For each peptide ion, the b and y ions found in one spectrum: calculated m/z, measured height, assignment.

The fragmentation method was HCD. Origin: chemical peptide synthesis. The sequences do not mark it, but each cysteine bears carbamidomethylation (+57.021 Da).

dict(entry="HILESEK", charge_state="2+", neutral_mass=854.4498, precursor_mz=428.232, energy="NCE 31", peaks=[(147.113, 71.0, "y1"), (251.150, 95.0, "b2"), (276.155, 15.0, "y2"), (363.187, 70.0, "y3"), (364.234, 17.0, "b3"), (492.230, 25.0, "y4"), (493.277, 25.0, "b4"), (580.309, 22.0, "b5"), (605.314, 100.0, "y5"), (709.352, 20.0, "b6"), (718.398, 84.0, "y6")])

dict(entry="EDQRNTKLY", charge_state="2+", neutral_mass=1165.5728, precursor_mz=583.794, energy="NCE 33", peaks=[(182.081, 28.0, "y1"), (295.165, 33.0, "y2"), (423.260, 5.0, "y3"), (436.715, 11.0, "b7^2"), (461.759, 28.0, "y7^2"), (493.257, 100.0, "b8^2"), (529.237, 7.0, "b4"), (643.279, 11.0, "b5"), (744.327, 37.0, "b6"), (872.422, 78.0, "b7"), (985.506, 6.0, "b8")])

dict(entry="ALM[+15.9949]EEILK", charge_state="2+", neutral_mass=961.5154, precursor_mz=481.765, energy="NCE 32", peaks=[(147.113, 24.0, "y1"), (185.128, 28.0, "b2"), (260.197, 23.0, "y2"), (332.164, 7.0, "b3"), (373.281, 13.0, "y3"), (389.704, 8.0, "y6^2"), (446.246, 20.0, "y7^2"), (461.206, 2.0, "b4"), (502.324, 15.0, "y4"), (590.249, 6.0, "b5"), (631.366, 45.0, "y5"), (778.401, 100.0, "y6"), (891.486, 4.0, "y7")])

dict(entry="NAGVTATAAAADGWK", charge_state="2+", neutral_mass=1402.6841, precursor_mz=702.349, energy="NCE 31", peaks=[(147.113, 6.0, "y1"), (186.087, 74.0, "b2"), (243.109, 67.0, "b3"), (333.192, 1.0, "y2"), (342.177, 19.0, "b4"), (390.214, 18.0, "y3"), (443.225, 6.0, "b5"), (505.241, 10.0, "y4"), (514.262, 4.0, "b6"), (576.278, 12.0, "y5"), (615.310, 1.0, "b7"), (647.315, 14.0, "y6"), (718.352, 25.0, "y7"), (789.389, 23.0, "y8"), (890.437, 44.0, "y9"), (961.474, 36.0, "y10"), (1062.521, 100.0, "y11"), (1161.590, 10.0, "y12"), (1218.611, 23.0, "y13")])

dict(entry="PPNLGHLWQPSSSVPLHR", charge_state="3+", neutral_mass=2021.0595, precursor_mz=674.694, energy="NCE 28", peaks=[(175.119, 7.0, "y1"), (261.661, 3.0, "y4^2"), (308.664, 3.0, "b6^2"), (309.156, 2.0, "b3"), (312.178, 2.0, "y2"), (365.206, 8.0, "b7^2"), (422.240, 1.0, "b4"), (458.245, 24.0, "b8^2"), (479.261, 1.0, "b5"), (490.270, 40.0, "y9^2"), (522.275, 70.0, "b9^2"), (554.299, 3.0, "y10^2"), (570.801, 4.0, "b10^2"), (614.317, 3.0, "b11^2"), (616.320, 17.0, "b6"), (621.383, 4.0, "y5"), (647.339, 2.0, "y11^2"), (657.833, 1.0, "b12^2"), (708.415, 9.0, "y6"), (729.404, 25.0, "b7"), (795.447, 18.0, "y7"), (882.479, 16.0, "y8"), (914.484, 4.0, "y16^2"), (915.484, 22.0, "b8"), (963.011, 6.0, "y17^2"), (979.532, 100.0, "y9"), (1043.542, 23.0, "b9"), (1107.591, 6.0, "y10"), (1293.670, 2.0, "y11")])

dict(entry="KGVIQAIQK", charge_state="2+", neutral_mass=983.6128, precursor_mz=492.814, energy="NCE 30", peaks=[(147.113, 42.4, "y1"), (186.124, 8.5, "b2"), (275.171, 32.2, "y2"), (285.192, 15.3, "b3"), (294.179, 8.5, "y5^2"), (388.255, 8.5, "y3"), (398.276, 15.3, "b4"), (459.293, 13.6, "y4"), (526.335, 10.2, "b5"), (587.351, 23.7, "y5"), (597.372, 42.4, "b6"), (700.435, 40.7, "y6"), (710.456, 57.7, "b7"), (799.504, 13.6, "y7"), (838.515, 28.8, "b8"), (856.525, 100.0, "y8")])

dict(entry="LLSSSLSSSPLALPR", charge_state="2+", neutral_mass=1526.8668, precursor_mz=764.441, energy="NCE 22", peaks=[(175.119, 2.0, "y1"), (227.175, 21.0, "b2"), (272.172, 53.0, "y2"), (314.207, 10.0, "b3"), (385.256, 31.0, "y3"), (401.239, 3.0, "b4"), (456.293, 8.0, "y4"), (488.271, 15.0, "b5"), (564.325, 2.0, "y11^2"), (569.377, 2.0, "y5"), (601.356, 23.0, "b6"), (607.841, 3.0, "y12^2"), (651.357, 28.0, "y13^2"), (666.430, 53.0, "y6"), (688.388, 11.0, "b7"), (707.899, 4.0, "y14^2"), (753.462, 40.0, "y7"), (775.420, 6.0, "b8"), (840.494, 52.0, "y8"), (862.452, 9.0, "b9"), (927.526, 100.0, "y9"), (1040.610, 28.0, "y10"), (1072.589, 3.0, "b11"), (1127.642, 16.0, "y11"), (1143.626, 10.0, "b12"), (1214.674, 11.0, "y12"), (1256.710, 11.0, "b13"), (1301.706, 22.0, "y13")])

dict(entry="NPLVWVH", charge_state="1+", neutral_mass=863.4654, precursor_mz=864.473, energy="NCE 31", peaks=[(156.077, 67.0, "y1"), (212.103, 34.0, "b2"), (255.145, 31.0, "y2"), (325.187, 97.0, "b3"), (424.255, 100.0, "b4"), (441.224, 69.0, "y3"), (540.293, 20.0, "y4"), (610.335, 48.0, "b5"), (653.377, 4.0, "y5"), (709.403, 28.0, "b6"), (750.430, 7.0, "y6")])

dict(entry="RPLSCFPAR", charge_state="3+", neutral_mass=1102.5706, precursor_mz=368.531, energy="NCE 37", peaks=[(172.108, 11.0, "y3^2"), (175.119, 92.0, "y1"), (246.156, 20.0, "y2"), (254.161, 27.0, "b2"), (343.209, 100.0, "y3"), (367.245, 25.0, "b3"), (454.277, 20.0, "b4"), (490.277, 16.0, "y4"), (614.308, 15.0, "b5"), (650.308, 3.0, "y5")])

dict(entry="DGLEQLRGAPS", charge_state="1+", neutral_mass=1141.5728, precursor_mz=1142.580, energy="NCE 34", peaks=[(203.103, 5.0, "y2"), (286.140, 8.0, "b3"), (415.182, 7.0, "b4"), (487.262, 4.0, "y5"), (543.241, 7.0, "b5"), (600.346, 3.0, "y6"), (656.325, 8.0, "b6"), (728.405, 15.0, "y7"), (812.426, 18.0, "b7"), (869.448, 4.0, "b8"), (940.485, 10.0, "b9"), (1027.553, 100.0, "y10")])

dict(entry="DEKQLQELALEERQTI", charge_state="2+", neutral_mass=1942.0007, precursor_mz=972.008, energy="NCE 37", peaks=[(132.102, 3.0, "y1"), (233.150, 4.0, "y2"), (245.077, 15.0, "b2"), (361.208, 4.0, "y3"), (373.172, 34.0, "b3"), (501.230, 95.0, "b4"), (517.309, 44.0, "y4"), (528.272, 6.0, "b9^2"), (614.314, 27.0, "b5"), (646.352, 68.0, "y5"), (665.354, 2.0, "y11^2"), (742.373, 6.0, "b6"), (775.394, 48.0, "y6"), (849.973, 6.0, "y14^2"), (871.416, 5.0, "b7"), (888.479, 50.0, "y7"), (906.460, 2.0, "b15^2"), (959.516, 100.0, "y8"), (984.500, 2.0, "b8"), (1072.600, 69.0, "y9"), (1201.642, 68.0, "y10"), (1329.701, 59.0, "y11"), (1442.785, 24.0, "y12"), (1570.844, 2.0, "y13")])